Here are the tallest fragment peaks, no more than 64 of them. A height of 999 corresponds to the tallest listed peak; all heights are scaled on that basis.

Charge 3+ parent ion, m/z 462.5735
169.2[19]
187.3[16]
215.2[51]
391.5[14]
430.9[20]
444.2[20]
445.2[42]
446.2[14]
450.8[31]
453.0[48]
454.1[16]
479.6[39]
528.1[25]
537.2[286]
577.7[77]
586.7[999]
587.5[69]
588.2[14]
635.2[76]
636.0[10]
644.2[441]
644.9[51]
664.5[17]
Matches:
  VDVN(+0.98)GSHTAPLFK - 0.75
Measured neutral mass: 1384.699 Da
Fragment ions:
mz,ion
586.7,y11++
644.2,y12++
537.2,y10++
215.2,b2
479.6,y9++
450.8,y8++

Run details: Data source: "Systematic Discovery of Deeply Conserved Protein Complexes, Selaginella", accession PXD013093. The sample originates from Selaginella moellendorffii. Sample conditions: run type: fraction series; material: green tissue; extract: native protein extract, size exclusion chromatography; fraction: SEC fraction 30. Proteins were proteolysed with trypsin. The measurements were made on Orbitrap Fusion Lumos. Fragment m/z values are accurate only to about 0.5.